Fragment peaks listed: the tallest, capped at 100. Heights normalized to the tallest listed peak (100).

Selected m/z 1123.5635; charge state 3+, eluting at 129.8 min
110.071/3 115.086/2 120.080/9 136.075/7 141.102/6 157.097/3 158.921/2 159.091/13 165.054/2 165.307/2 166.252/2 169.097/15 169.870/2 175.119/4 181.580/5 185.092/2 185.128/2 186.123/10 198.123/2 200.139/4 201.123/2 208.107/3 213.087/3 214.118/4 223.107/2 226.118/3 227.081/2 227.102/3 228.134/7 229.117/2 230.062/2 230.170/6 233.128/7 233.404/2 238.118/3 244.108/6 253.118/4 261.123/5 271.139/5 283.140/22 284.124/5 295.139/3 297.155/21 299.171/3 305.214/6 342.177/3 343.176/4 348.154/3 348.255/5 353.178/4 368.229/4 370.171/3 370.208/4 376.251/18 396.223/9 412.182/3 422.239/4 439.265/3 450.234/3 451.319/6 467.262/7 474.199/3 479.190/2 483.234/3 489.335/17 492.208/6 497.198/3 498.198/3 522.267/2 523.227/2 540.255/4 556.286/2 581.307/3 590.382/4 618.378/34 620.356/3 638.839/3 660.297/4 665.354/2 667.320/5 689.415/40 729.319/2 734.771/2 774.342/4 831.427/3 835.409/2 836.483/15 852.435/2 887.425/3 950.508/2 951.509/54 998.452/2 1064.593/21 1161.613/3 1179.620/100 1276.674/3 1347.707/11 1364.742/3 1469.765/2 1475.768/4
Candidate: [+304.2071]-ALEAFDLDPAQWGVNVQPYSGSPANLAAY
Chance of being right: 0.90
Modified residues: a TMTpro tag on the N-terminus
Formula: C148[13C]7H227N35[15N]2O47
Monoisotopic mass: 3367.6686 Da
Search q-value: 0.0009
Neutral mass: 3367.669 Da
Cleavage: one end was not made by the enzyme
Order not fixed by the main ion series: W12-A27, A28-Y29
Peak identities:
253.118  y2 +AY
376.251  b1 +[+304.2071]-A
489.335  b2 +L
618.378  b3 +E
689.415  b4 +A
836.483  b5 +F
951.509  b6 +D
1064.593  b7 +L
1179.620  b8 +D
1276.674  b9 +P
1347.707  b10 +A
1475.768  b11 +Q
1161.613  b8-18
348.255  a1
590.382  a3
141.102  internal PA-28
157.097  internal GV
169.097  internal PA
185.092  internal SP
185.128  internal LA
186.123  internal VN-28
198.123  internal QP-28
200.139  internal VQ-28
201.123  internal DL-28
213.087  internal DP
214.118  internal VN
226.118  internal QP
228.134  internal VQ
229.117  internal DL
233.128  internal PY-28
244.108  internal WG
261.123  internal PY
271.139  internal GVN
283.140  internal PAN
284.124  internal DPA
297.155  internal PAQ
299.171  internal ANL
342.177  internal NVQ
343.176  internal WGV
348.154  internal EAF
370.171  internal SPAN
370.208  internal GVNV
396.223  internal PANL
412.182  internal DPAQ
467.262  internal PANLA
483.234  internal PAQW
492.208  internal PYSGS
540.255  internal PAQWG
120.080  imm. F
136.075  imm. Y
159.091  imm. W
305.214  whole tag

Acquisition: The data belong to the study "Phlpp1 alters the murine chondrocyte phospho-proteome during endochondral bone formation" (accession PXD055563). Organism: Mus musculus. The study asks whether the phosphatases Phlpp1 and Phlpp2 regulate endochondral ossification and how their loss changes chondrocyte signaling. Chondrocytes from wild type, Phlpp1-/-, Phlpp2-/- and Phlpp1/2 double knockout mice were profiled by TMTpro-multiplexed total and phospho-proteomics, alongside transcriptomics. The sample: material: chondrocytes; extract: total protein (unenriched); fraction: 06. Digested with trypsin. Source instrument: Orbitrap Fusion Lumos.